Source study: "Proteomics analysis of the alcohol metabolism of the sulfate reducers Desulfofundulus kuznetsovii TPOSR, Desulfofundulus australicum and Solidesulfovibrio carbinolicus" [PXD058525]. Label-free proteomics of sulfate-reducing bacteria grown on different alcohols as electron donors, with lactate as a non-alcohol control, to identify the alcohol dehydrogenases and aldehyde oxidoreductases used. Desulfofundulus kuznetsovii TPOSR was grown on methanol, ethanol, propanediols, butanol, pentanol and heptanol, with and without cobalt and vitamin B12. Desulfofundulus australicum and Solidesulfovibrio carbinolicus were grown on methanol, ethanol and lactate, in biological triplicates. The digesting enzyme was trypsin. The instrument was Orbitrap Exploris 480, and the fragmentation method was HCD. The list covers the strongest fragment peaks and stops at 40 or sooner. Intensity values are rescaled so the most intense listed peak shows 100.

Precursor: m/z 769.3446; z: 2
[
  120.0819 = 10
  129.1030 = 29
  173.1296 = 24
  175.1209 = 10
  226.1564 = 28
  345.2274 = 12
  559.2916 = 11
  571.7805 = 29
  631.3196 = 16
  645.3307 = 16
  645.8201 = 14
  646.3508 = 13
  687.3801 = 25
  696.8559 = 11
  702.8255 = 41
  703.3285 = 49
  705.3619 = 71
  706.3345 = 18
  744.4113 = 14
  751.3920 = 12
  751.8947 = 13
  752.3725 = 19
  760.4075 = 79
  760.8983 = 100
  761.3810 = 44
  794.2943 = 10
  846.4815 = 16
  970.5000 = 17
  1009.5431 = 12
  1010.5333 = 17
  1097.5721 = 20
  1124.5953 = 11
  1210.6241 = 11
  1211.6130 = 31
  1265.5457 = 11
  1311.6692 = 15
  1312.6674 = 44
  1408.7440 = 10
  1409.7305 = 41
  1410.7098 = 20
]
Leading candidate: SLSRDKGPEGDFDD
Estimated confidence: 90%
Chemical formula: C63H96N18O27; Monoisotopic mass: 1536.6692 Da; Share of listed intensity explained: 23%; Backbone bonds with an ion: 6 of 13; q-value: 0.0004; Source protein: Ketose-bisphosphate aldolase (C3Y92_19605, A0A4P6HPT9); Observed mass: 1536.675 Da; Order not shown by the fragments: S1-D5, P8-E9, G10-D11, F12-D13
Peak identities: imm F 120.0819 | a_2 173.1296 | b_5 559.2916 | b_11(2+) 571.7805 | b_6 687.3801 | b_13(2+) 702.8255 | b_13(2+) iso1 703.3285 | b_7 744.4113 | y_7 794.2943 | b_9 970.5000